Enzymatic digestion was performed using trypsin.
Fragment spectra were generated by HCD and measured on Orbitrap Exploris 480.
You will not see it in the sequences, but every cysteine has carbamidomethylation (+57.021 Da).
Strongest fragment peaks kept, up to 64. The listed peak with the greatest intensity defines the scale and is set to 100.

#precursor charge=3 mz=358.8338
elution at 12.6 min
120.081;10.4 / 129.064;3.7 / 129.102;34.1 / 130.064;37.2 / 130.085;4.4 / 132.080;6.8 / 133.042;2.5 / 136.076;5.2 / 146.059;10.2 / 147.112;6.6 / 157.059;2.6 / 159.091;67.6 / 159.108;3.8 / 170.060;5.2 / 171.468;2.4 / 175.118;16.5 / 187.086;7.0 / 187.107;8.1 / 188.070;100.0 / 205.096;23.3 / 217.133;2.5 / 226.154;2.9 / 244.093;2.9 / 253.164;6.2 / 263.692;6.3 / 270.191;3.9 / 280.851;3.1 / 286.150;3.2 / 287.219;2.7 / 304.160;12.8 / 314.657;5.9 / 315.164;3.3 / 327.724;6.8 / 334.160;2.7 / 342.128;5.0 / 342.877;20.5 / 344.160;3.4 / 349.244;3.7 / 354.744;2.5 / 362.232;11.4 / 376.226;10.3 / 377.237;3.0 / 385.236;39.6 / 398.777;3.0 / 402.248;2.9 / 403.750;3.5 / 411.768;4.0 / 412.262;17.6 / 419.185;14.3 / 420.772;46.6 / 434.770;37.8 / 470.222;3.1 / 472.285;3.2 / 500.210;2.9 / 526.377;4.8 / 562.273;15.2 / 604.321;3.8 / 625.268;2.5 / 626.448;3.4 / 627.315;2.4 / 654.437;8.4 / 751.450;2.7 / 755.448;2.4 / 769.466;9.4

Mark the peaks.
159.09 imm W
175.12 y1
226.15 b2
286.15 y2-H2O
304.16 y2
419.19 y3
470.22 b4

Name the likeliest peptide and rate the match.
* KPEDWDER (prob. 95%)

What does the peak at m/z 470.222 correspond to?
The peak at m/z 470.222 belongs to b4, i.e. the first 4 residues (KPED), charge 1+.

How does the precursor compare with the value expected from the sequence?
The theoretical value, m/z 358.8332, yields a relative error of +1.7 ppm.